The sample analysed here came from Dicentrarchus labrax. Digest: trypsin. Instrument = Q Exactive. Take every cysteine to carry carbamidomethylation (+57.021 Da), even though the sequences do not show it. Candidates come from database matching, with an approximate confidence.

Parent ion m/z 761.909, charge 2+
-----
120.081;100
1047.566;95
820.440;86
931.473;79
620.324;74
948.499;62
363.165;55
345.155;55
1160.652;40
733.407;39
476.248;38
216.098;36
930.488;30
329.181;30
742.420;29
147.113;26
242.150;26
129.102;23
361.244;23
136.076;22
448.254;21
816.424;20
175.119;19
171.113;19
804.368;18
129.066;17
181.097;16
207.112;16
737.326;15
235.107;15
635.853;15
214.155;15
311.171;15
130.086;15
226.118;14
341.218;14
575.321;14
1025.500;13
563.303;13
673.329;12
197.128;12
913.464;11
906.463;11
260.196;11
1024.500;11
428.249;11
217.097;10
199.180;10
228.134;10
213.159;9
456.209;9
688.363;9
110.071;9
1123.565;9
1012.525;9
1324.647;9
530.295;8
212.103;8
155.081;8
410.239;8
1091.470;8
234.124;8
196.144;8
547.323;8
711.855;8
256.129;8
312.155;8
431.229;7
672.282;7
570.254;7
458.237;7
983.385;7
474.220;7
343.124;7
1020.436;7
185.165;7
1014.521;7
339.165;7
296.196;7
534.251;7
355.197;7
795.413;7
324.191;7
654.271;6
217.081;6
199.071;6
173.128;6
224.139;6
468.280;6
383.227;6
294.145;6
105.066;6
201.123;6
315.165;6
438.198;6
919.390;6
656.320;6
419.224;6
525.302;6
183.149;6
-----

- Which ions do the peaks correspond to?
  147.113	y1 +K
260.196	y2 +L
361.244	y3 +T
563.303	y5 +SD
620.324	y6 +G
733.407	y7 +L
820.440	y8 +S
948.499	y9 +Q
1160.652	y11 +LV
235.107	b2 +FS
363.165	b3 +Q
476.248	b4 +L
575.321	b5 +V
129.102	y1-H2O
130.086	y1-NH3
930.488	y9-H2O
931.473	y9-NH3
635.853	y12-H2O(2+)
217.097	b2-H2O
345.155	b3-H2O
458.237	b4-H2O
207.112	a2
448.254	a4
547.323	a5
171.113	int(LG)
173.128	int(SL-CO)
185.165	int(LV-CO)
199.071	int(DT-H2O)
201.123	int(SL)
213.159	int(LV)
214.155	int(QL-CO)
216.098	int(SQ)
217.081	int(DT)
228.134	int(VQ)
242.150	int(QL)
311.171	int(SQL-H2O)
315.165	int(VQS)
329.181	int(SQL)
341.218	int(QLV)
428.249	int(SQLV)
120.081	F immonium

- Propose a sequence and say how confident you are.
  FSQLVQSLGSDTLK - near certain, 99%

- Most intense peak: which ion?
  The ion at m/z 120.081 is F immonium, corresponding to the immonium ion of phenylalanine.

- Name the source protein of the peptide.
  Major vault protein (mvp, A0A8C4DMN4), residues 817 to 830.

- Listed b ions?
  b2, b3, b4 and b5.

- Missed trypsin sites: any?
  Zero missed sites.